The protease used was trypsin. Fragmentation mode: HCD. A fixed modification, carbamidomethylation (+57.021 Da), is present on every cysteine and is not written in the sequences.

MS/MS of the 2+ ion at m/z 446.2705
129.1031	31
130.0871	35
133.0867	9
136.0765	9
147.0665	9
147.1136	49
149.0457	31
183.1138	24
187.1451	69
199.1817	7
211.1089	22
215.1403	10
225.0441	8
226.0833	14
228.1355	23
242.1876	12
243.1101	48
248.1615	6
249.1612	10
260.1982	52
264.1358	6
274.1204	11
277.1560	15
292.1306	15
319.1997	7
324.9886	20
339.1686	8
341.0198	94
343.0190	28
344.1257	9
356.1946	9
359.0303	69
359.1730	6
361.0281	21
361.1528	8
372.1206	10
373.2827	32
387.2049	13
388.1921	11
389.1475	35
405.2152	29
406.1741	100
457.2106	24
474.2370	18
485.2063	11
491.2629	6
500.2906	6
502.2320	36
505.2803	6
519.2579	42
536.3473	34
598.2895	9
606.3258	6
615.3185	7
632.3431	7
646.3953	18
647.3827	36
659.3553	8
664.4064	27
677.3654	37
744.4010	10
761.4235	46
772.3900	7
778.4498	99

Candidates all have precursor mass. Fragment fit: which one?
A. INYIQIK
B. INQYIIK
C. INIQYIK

Choice B, INQYIIK.

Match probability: 99%
Matched peaks:
m/z 406.1741: internal NQY
m/z 778.4498: y6
m/z 260.1982: y2
m/z 147.1136: y1
m/z 761.4235: y6-NH3
m/z 519.2579: b4
m/z 502.2320: b4-NH3
m/z 647.3827: y5-NH3
m/z 130.0871: y1-NH3
m/z 536.3473: y4
m/z 373.2827: y3
m/z 129.1031: y1-H2O
m/z 405.2152: internal QYI
m/z 664.4064: y5
m/z 228.1355: b2
m/z 211.1089: b2-NH3
m/z 242.1876: y2-H2O
m/z 136.0765: Imm-Y
m/z 356.1946: b3
m/z 339.1686: b3-NH3
m/z 632.3431: b5
m/z 615.3185: b5-NH3
m/z 491.2629: a4